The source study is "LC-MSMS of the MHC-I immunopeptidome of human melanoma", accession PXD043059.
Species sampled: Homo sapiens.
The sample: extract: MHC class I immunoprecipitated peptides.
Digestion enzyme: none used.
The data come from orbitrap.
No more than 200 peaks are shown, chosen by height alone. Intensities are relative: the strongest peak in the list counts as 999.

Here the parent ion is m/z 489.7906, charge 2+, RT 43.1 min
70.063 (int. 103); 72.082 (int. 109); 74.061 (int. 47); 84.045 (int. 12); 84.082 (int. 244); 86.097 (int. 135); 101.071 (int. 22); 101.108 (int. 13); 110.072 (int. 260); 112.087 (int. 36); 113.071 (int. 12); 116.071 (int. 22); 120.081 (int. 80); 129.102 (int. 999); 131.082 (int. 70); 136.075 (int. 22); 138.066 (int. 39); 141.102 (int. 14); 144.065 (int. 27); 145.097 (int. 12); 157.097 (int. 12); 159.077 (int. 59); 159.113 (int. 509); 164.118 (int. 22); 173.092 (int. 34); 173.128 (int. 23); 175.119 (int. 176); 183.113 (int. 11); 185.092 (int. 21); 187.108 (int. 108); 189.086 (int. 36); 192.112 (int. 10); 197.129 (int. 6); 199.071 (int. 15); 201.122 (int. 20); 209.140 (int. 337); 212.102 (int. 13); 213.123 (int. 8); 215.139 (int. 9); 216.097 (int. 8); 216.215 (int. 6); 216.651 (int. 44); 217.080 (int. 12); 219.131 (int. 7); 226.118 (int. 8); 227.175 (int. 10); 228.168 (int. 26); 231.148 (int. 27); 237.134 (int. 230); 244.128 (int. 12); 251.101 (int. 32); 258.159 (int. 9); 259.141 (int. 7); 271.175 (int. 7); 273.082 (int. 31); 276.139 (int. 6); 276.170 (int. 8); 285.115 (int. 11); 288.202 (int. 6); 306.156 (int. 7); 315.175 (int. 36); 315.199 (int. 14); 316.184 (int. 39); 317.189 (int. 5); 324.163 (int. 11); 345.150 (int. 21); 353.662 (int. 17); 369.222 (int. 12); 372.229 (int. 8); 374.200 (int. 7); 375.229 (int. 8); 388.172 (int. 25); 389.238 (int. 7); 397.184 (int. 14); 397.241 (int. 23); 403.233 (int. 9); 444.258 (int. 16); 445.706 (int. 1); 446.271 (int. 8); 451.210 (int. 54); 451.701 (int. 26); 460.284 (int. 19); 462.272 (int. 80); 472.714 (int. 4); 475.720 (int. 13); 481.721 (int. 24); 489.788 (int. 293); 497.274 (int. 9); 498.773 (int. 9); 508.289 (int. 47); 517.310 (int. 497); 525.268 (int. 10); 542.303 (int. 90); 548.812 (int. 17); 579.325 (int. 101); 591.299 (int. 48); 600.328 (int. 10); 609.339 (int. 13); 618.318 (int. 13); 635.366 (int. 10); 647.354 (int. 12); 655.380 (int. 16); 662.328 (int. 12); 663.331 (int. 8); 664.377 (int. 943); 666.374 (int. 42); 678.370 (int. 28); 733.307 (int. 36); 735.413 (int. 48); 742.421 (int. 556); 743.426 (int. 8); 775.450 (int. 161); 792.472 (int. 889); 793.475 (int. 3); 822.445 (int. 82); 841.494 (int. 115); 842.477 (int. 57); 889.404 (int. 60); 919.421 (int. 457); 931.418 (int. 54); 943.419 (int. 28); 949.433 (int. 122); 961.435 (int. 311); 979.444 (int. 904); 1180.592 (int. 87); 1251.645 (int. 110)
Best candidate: SVKFGATLR 0.98
Modified residues: none | Calculated monoisotopic mass: 977.5658 Da | Mass error: +0.8 ppm | Matched intensity: 40% | Cleavages seen: 7 of 8 | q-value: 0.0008 | Protein match: Ornithine decarboxylase (ODC1, P11926) | Observed mass: 977.567 Da
Identified fragments:
* 175.119 = y1 +R
* 288.202 = y2 +L
* 460.284 = y4 +AT
* 517.310 = y5 +G
* 664.377 = y6 +F
* 792.472 = y7 +K
* 446.271 = y8++ +V
* 187.108 = b2 +SV
* 315.199 = b3 +K
* 462.272 = b4 +F
* 271.175 = y2-NH3
* 372.229 = y3-NH3
* 647.354 = y6-NH3
* 775.450 = y7-NH3
* 444.258 = b4-H2O
* 159.113 = a2
* 489.788 = p++
* 72.082 = imm V
* 74.061 = imm T
* 84.082 = imm K-NH3
* 86.097 = imm L/I
* 101.108 = imm K
* 112.087 = imm R-NH3
* 120.081 = imm F
* 793.475 = y7 iso1